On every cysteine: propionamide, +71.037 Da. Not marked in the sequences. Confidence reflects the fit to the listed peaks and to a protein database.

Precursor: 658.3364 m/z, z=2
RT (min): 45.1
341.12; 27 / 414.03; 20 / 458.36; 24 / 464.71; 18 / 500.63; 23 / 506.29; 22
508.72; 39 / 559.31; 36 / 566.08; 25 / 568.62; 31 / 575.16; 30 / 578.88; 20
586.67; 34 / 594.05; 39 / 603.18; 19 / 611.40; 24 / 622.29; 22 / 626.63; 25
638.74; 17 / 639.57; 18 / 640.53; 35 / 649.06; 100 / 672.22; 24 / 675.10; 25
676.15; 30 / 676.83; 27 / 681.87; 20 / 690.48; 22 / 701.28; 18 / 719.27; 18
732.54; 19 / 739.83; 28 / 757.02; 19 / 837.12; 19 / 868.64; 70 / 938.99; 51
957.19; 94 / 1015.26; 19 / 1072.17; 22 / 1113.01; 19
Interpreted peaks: y4 at 458.36, y5 +T at 559.31, y6 +L at 672.22, y8 +PV at 868.64, y9(2+) +M[Oxidation] at 508.72, y10(2+) +D at 566.08, y3-18 at 341.12, prec-18(2+) at 649.06
Leading candidate: NADM[Oxidation]PVLTVRPS 99%
Theoretical neutral mass: 1314.6602 Da
Share of listed intensity explained: 29%
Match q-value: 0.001
Protein: Universal stress protein (Defa_17720, A0ABQ0E902)
Taxon: Desulfovibrio falkowii
Observed mass: 1314.658 Da
Residues whose order the peaks leave open: N1-A2, P5-V6, V9-S12

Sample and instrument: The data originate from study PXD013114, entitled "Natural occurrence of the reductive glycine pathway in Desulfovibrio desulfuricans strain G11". The sample originates from Desulfovibrio falkowii. The protein sample was treated with trypsin for digestion. For these measurements the instrument was LTQ Orbitrap and fragmentation was done by CID. Fragment tolerance: 0.5 m/z.